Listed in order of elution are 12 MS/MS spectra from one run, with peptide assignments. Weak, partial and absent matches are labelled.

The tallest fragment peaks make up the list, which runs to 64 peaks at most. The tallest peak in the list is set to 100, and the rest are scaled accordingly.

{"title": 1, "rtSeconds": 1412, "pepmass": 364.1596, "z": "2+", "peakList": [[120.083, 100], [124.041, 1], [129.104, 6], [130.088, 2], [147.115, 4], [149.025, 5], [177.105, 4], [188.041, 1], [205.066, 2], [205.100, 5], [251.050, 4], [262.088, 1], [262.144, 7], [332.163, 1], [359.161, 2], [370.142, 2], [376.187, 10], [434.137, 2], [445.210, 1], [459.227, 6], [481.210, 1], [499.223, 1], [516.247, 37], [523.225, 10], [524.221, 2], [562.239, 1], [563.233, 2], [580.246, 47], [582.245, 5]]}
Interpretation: FGM(ox)NDK
Conf.: 0.99
Chemical formula: C30H46N8O11S
Calculated monoisotopic mass: 726.3007 Da
Observed mass: 726.305 Da
Fragment assignments: 147.12 [y1+], 262.14 [y2+], 376.19 [y3+], 523.23 [y4+], 580.25 [y5+], 205.10 [b2+], 129.10 [y1-H2O+], 130.09 [y1-NH3+], 359.16 [y3-NH3+], 459.23 [y4-CH4SO+], 516.25 [y5-CH4SO+], 562.24 [y5-H2O+], 177.11 [a2+], 332.16 [prec-CH4SO++], 205.07 [internal-GM(ox)], 262.09 [internal-M(ox)N], 434.14 [internal-GM(ox)ND], 120.08 [imm F]

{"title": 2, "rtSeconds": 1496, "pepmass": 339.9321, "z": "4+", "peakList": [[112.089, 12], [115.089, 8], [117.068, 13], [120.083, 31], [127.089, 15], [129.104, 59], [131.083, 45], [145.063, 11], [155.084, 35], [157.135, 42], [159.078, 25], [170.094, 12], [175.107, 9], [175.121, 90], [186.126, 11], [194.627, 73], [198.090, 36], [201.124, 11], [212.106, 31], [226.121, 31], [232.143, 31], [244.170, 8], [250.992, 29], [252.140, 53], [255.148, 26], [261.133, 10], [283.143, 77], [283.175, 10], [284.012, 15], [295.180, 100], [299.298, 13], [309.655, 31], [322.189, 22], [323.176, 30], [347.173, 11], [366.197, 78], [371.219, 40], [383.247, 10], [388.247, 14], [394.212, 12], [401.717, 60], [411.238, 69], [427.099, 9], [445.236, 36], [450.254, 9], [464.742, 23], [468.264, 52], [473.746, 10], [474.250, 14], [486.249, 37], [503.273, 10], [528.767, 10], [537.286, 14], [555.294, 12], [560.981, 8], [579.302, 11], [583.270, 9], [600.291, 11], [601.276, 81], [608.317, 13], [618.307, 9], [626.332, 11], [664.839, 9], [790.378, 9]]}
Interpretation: KGPGAGSALDDGRR
Conf.: 0.99
Chemical formula: C54H93N21O20
Calculated monoisotopic mass: 1355.6906 Da
Observed mass: 1355.699 Da
Fragment assignments: 175.12 [y1+], 388.25 [y3+], 194.63 [y3++], 503.27 [y4+], 252.14 [y4++], 618.31 [y5+], 309.66 [y5++], 366.20 [y6++], 401.72 [y7++], 445.24 [y8++], 473.75 [y9++], 186.13 [b2+], 283.18 [b3+], 411.24 [b5+], 468.26 [b6+], 555.29 [b7+], 626.33 [b8+], 371.22 [y3-NH3+], 486.25 [y4-NH3+], 600.29 [y5-H2O+], 601.28 [y5-NH3+], 464.74 [y9-H2O++], 528.77 [y11-H2O++], 322.19 [b4-H2O+], 323.18 [b4-NH3+], 394.21 [b5-NH3+], 450.25 [b6-H2O+], 226.12 [b6-NH3++], 537.29 [b7-H2O+], 608.32 [b8-H2O+], 383.25 [a5+], 117.07 [internal-GS-CO], 127.09 [internal-GP-CO], 131.08 [internal-SA-CO], 145.06 [internal-GS], 155.08 [internal-GP], 159.08 [internal-SA], 212.11 [internal-GPG], 283.14 [internal-GPGA], 112.09 [imm R-NH3]

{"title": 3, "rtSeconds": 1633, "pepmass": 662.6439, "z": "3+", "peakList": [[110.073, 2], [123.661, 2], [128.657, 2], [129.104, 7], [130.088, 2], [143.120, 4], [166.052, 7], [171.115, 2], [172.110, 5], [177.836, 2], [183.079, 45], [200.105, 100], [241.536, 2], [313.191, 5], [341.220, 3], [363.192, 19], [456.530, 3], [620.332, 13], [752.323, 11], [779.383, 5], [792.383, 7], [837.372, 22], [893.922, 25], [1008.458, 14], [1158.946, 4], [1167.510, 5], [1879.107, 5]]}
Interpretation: AQLGINEDHSEGDEKSEK
Conf.: 0.90
Chemical formula: C80H128N24O35
Calculated monoisotopic mass: 1984.8974 Da
Observed mass: 1984.910 Da
Fragment assignments: 363.19 [y3+], 620.33 [y5+], 792.38 [y7+], 1008.46 [y9+], 752.32 [y13++], 837.37 [y15++], 893.92 [y16++], 200.11 [b2+], 313.19 [b3+], 129.10 [y1-H2O+], 130.09 [y1-NH3+], 183.08 [b2-NH3+], 172.11 [a2+], 143.12 [internal-LG-CO], 171.12 [internal-LG], 110.07 [imm H]

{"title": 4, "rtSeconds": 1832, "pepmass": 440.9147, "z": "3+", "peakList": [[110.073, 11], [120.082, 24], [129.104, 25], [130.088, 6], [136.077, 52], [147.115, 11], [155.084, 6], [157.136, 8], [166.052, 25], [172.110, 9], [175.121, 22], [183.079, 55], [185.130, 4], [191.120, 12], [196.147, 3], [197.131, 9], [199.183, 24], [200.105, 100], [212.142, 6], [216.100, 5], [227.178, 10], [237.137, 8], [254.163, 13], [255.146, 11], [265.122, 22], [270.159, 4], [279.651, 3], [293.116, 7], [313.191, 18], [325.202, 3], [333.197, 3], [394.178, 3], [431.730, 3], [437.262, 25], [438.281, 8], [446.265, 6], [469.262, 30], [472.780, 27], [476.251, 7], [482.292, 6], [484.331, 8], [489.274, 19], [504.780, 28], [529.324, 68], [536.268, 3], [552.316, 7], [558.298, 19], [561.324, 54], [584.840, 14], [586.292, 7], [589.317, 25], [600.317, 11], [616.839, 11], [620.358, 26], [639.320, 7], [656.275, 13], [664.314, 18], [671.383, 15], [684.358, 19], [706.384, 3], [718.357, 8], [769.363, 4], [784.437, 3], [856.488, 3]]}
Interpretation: AQLAPRPPM(ox)APR
Conf.: 0.99
Chemical formula: C57H97N19O15S
Calculated monoisotopic mass: 1319.7132 Da
Observed mass: 1319.722 Da
Fragment assignments: 175.12 [y1+], 172.11 [y3++], 684.36 [y6+], 469.26 [y8++], 504.78 [y9++], 561.32 [y10++], 200.11 [b2+], 313.19 [b3+], 254.16 [y2-H2O+], 255.15 [y2-NH3+], 325.20 [y3-H2O+], 437.26 [y8-CH4SO++], 472.78 [y9-CH4SO++], 529.32 [y10-CH4SO++], 616.84 [y11-NH3++], 183.08 [b2-NH3+], 620.36 [b6-NH3+]

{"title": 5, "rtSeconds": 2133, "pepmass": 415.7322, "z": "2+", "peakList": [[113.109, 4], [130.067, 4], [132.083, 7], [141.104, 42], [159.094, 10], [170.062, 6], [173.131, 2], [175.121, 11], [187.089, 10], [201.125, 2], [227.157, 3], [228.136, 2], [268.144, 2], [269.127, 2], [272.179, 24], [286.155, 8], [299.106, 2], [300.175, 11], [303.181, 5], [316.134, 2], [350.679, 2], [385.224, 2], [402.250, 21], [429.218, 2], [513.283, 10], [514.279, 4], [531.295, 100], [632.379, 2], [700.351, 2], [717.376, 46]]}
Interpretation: LWEVQR
Conf.: 0.99
Chemical formula: C38H59N11O10
Calculated monoisotopic mass: 829.4446 Da
Observed mass: 829.450 Da
Fragment assignments: 175.12 [y1+], 303.18 [y2+], 402.25 [y3+], 531.30 [y4+], 717.38 [y5+], 300.18 [b2+], 429.22 [b3+], 286.16 [y2-NH3+], 385.22 [y3-NH3+], 513.28 [y4-H2O+], 700.35 [y5-NH3+], 350.68 [y5-NH3++], 272.18 [a2+], 228.14 [internal-VQ], 316.13 [internal-WE], 159.09 [imm W]

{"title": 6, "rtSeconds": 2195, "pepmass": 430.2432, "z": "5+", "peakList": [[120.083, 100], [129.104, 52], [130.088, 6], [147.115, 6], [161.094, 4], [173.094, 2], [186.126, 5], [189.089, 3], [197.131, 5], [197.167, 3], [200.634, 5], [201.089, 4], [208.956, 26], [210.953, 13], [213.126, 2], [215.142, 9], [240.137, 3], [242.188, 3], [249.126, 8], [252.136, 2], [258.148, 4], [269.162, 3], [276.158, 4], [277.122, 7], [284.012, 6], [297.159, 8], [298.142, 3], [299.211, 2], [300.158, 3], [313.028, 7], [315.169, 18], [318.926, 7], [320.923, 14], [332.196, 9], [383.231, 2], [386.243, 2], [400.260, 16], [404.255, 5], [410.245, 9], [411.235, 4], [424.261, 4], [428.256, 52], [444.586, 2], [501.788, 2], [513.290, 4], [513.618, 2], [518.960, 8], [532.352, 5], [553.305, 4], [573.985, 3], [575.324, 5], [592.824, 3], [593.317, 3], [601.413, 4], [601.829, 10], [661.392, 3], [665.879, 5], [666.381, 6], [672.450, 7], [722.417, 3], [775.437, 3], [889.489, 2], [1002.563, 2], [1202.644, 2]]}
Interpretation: KGEIFELKAELNNEKKEK
Conf.: 0.99
Chemical formula: C95H159N25O31
Calculated monoisotopic mass: 2146.1634 Da
Observed mass: 2146.180 Da
Fragment assignments: 147.12 [y1+], 276.16 [y2+], 404.26 [y3+], 532.35 [y4+], 661.39 [y5+], 775.44 [y6+], 889.49 [y7+], 297.16 [y7+++], 1002.56 [y8+], 501.79 [y8++], 1202.64 [y10+], 601.83 [y10++], 665.88 [y11++], 722.42 [y12++], 573.99 [y14+++], 186.13 [b2+], 315.17 [b3+], 428.26 [b4+], 575.32 [b5+], 129.10 [y1-H2O+], 130.09 [y1-NH3+], 258.15 [y2-H2O+], 386.24 [y3-H2O+], 592.82 [y10-H2O++], 593.32 [y10-NH3++], 298.14 [b3-NH3+], 410.25 [b4-H2O+], 411.24 [b4-NH3+], 400.26 [a4+], 173.09 [internal-AE-CO], 201.09 [internal-AE], 242.19 [internal-LK], 249.13 [internal-FE-CO], 277.12 [internal-FE], 300.16 [internal-GEI], 120.08 [imm F], 666.38 [y11++ 13C]

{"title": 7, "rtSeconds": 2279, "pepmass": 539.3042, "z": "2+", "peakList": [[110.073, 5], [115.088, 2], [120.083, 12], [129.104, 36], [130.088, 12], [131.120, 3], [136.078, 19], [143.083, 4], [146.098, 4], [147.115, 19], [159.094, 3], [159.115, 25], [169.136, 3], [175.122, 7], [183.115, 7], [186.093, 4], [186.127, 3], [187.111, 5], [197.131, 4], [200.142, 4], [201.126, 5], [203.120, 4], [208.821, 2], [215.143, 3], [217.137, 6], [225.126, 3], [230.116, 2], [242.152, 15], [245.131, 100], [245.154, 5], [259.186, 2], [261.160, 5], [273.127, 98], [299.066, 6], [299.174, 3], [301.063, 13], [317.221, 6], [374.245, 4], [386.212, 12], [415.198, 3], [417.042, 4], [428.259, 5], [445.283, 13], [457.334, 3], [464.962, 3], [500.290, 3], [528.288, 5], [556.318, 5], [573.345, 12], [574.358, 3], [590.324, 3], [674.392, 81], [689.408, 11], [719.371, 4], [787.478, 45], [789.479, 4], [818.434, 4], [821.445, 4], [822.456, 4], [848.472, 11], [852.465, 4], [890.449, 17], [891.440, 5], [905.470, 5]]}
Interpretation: (ac)-TFITQQGIK
Conf.: 0.99
Chemical formula: C49H80N12O15
Calculated monoisotopic mass: 1076.5866 Da
Observed mass: 1076.594 Da
Fragment assignments: 147.12 [y1+], 317.22 [y3+], 445.28 [y4+], 573.35 [y5+], 674.39 [y6+], 787.48 [y7+], 129.10 [y1-H2O+], 130.09 [y1-NH3+], 428.26 [y4-NH3+], 556.32 [y5-NH3+], 273.13 [b2-H2O+], 386.21 [b3-H2O+], 197.13 [internal-IT-H2O], 215.14 [internal-IT], 230.12 [internal-TQ], 299.17 [internal-QGI], 415.20 [internal-TQQG], 120.08 [imm F]

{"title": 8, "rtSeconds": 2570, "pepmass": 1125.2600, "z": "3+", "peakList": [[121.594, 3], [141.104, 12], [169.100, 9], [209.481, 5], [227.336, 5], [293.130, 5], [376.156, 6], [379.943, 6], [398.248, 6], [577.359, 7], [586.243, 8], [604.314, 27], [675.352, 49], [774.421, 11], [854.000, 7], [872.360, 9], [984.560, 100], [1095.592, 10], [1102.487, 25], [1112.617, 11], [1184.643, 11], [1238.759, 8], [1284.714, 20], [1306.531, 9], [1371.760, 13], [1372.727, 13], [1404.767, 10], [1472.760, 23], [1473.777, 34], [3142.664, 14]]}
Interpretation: APPSSSVTGAHVAQIQAQGITSTAQ(deam)PLVAGTANGGK
Conf.: 0.30
Runners-up: APPSSSVTGAHVAQIQ(deam)AQGITSTAQPLVAGTANGGK 0.10; APPSSSVTGAHVAQIQAQ(deam)GITSTAQPLVAGTANGGK 0.10; APPSSSVTGAHVAQ(deam)IQAQGITSTAQPLVAGTANGGK 0.05
Same sequence; the site is what is uncertain.
Observed mass: 3372.758 Da
Fragment assignments for the first candidate: 604.31 [y7+], 675.35 [y8+], 774.42 [y9+], 984.56 [y11+], 1184.64 [y13+], 1372.73 [y15+], 1473.78 [y16+], 169.10 [b2+], 1095.59 [y12-H2O+], 141.10 [a2+]

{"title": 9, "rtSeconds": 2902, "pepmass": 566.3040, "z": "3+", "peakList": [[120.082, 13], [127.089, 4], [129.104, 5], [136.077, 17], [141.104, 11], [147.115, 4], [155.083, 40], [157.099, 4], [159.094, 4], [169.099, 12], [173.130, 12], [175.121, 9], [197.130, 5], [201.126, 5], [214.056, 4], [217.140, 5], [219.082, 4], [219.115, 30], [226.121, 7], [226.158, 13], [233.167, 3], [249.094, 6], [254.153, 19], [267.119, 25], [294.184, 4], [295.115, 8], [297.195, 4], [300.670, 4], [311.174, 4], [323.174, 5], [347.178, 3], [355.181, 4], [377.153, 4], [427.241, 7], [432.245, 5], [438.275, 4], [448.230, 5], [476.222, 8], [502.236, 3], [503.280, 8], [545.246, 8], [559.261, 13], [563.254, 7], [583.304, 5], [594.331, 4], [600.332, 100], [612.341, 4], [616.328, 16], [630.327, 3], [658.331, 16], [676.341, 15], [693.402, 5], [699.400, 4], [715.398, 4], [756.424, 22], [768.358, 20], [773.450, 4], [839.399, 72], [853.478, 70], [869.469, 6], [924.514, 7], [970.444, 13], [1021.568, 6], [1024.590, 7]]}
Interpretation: TM(ox)AGVSLPAPGVPAWAR
Conf.: 0.99
Chemical formula: C76H121N21O21S
Calculated monoisotopic mass: 1695.8767 Da
Observed mass: 1695.890 Da
Fragment assignments: 175.12 [y1+], 432.25 [y3+], 503.28 [y4+], 600.33 [y5+], 300.67 [y5++], 699.40 [y6+], 756.42 [y7+], 853.48 [y8+], 427.24 [y8++], 924.51 [y9+], 1021.57 [y10+], 249.09 [b2+], 377.15 [b4+], 476.22 [b5+], 563.25 [b6+], 676.34 [b7+], 583.30 [y5-NH3+], 545.25 [b6-H2O+], 612.34 [b7-CH4SO+], 658.33 [b7-H2O+], 448.23 [a5+], 127.09 [internal-PG-CO], 129.10 [internal-GV-CO], 141.10 [internal-PA-CO], 155.08 [internal-PG], 157.10 [internal-GV], 169.10 [internal-PA], 173.13 [internal-SL-CO], 197.13 [internal-VP], 201.13 [internal-SL], 219.08 [internal-M(ox)A], 226.12 [internal-APG], 254.15 [internal-PGV], 323.17 [internal-PAPG], 355.18 [internal-PAW], 159.09 [imm W]

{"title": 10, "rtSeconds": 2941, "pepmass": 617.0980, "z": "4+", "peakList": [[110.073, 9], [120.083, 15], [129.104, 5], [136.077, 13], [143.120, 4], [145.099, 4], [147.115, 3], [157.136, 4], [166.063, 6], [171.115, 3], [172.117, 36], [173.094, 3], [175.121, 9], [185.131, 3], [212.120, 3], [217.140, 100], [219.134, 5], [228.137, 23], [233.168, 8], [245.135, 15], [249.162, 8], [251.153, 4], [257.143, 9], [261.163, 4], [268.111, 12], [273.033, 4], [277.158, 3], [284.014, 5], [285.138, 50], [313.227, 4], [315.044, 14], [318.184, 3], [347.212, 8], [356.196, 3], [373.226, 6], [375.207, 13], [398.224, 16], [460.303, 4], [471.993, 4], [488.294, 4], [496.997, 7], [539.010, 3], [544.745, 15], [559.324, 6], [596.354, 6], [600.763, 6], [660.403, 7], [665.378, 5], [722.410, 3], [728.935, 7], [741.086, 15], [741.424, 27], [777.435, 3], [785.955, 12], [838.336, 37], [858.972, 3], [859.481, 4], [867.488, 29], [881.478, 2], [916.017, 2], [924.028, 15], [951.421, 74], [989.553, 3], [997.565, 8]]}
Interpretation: MIGGLFIYNHKGEVLISRVYR
Conf.: 0.90
Chemical formula: C114H181N31O28S
Calculated monoisotopic mass: 2464.3413 Da
Observed mass: 2464.363 Da
Fragment assignments: 175.12 [y1+], 219.13 [y3++], 596.35 [y10++], 660.40 [y11++], 728.94 [y12++], 785.96 [y13++], 867.49 [y14++], 924.03 [y15++], 997.57 [y16++], 665.38 [y16+++], 741.09 [y19+++], 245.14 [b2+], 559.32 [y9-NH3++], 777.44 [y13-NH3++], 858.97 [y14-NH3++], 217.14 [a2+], 228.14 [internal-IGG], 318.18 [internal-GLF], 375.21 [internal-GGLF], 110.07 [imm H], 120.08 [imm F], 136.08 [imm Y], 741.42 [y19+++ 13C], 859.48 [y14-NH3++ 13C]

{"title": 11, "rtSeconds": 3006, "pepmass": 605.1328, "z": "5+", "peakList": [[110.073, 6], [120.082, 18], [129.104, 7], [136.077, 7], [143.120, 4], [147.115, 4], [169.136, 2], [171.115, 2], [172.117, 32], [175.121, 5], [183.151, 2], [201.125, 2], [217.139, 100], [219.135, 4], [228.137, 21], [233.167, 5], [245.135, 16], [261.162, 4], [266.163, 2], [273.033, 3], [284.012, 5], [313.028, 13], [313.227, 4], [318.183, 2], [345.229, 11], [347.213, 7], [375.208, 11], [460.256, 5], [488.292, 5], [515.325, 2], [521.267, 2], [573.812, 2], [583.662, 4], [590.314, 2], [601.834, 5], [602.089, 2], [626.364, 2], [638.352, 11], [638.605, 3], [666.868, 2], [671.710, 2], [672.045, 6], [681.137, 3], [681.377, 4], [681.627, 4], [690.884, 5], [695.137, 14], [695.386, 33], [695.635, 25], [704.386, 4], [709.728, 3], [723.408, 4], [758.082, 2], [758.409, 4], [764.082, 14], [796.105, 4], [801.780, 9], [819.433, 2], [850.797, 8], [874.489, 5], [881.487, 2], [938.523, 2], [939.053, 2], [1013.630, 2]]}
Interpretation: MIGGLFIYNHKGEVLISRVYRDDIGR
Conf.: 0.90
Chemical formula: C136H217N39O37S
Calculated monoisotopic mass: 3020.6018 Da
Observed mass: 3020.628 Da
Fragment assignments: 175.12 [y1+], 345.23 [y3+], 460.26 [y4+], 874.49 [y15++], 938.52 [y16++], 671.71 [y17+++], 709.73 [y18+++], 764.08 [y19+++], 801.78 [y20+++], 850.80 [y21+++], 245.14 [b2+], 666.87 [y11-NH3++], 723.41 [y12-NH3++], 217.14 [a2+], 143.12 [internal-IG-CO], 171.12 [internal-IG], 201.13 [internal-IS], 228.14 [internal-IGG], 233.17 [internal-LF-CO], 261.16 [internal-LF], 266.16 [internal-HK], 318.18 [internal-GLF], 375.21 [internal-GGLF], 110.07 [imm H], 120.08 [imm F], 136.08 [imm Y]

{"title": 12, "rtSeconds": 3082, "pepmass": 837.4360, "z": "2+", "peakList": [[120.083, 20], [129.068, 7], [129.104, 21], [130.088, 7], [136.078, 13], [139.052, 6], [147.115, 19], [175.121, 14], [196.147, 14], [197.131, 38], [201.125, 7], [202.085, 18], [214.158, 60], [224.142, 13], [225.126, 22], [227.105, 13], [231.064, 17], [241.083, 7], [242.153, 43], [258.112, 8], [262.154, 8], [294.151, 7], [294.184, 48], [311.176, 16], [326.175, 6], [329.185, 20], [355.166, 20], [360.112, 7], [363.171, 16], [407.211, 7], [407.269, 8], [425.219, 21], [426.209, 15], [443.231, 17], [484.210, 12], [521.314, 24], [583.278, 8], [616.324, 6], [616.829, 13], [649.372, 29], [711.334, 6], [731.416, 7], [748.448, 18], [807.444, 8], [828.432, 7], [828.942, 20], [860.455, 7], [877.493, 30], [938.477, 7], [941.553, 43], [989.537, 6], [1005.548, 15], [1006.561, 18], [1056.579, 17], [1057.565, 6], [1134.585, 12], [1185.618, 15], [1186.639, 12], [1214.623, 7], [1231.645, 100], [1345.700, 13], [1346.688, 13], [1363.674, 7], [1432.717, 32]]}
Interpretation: QLSNPQ(deam)QEVQNIFK
Conf.: 0.95
Chemical formula: C73H116N20O25
Calculated monoisotopic mass: 1672.8420 Da
Observed mass: 1672.857 Da
Fragment assignments: 147.12 [y1+], 294.18 [y2+], 407.27 [y3+], 521.31 [y4+], 649.37 [y5+], 748.45 [y6+], 877.49 [y7+], 1005.55 [y8+], 1134.59 [y9+], 1231.65 [y10+], 616.32 [y10++], 1345.70 [y11+], 1432.72 [y12+], 242.15 [b2+], 329.19 [b3+], 443.23 [b4+], 129.10 [y1-H2O+], 130.09 [y1-NH3+], 731.42 [y6-NH3+], 860.46 [y7-NH3+], 1214.62 [y10-NH3+], 224.14 [b2-H2O+], 225.13 [b2-NH3+], 311.18 [b3-H2O+], 425.22 [b4-H2O+], 426.21 [b4-NH3+], 1363.67 [b12-NH3+], 214.16 [a2+], 828.43 [prec-H2O++], 201.13 [internal-LS], 202.09 [internal-SN], 227.11 [internal-PQ(deam)], 258.11 [internal-Q(deam)Q], 355.17 [internal-PQ(deam)Q], 484.21 [internal-PQ(deam)QE], 583.28 [internal-PQ(deam)QEV], 711.33 [internal-PQ(deam)QEVQ], 120.08 [imm F]

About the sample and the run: The sample was obtained from Homo sapiens. Digestion protease: trypsin. Peptides were fragmented with HCD.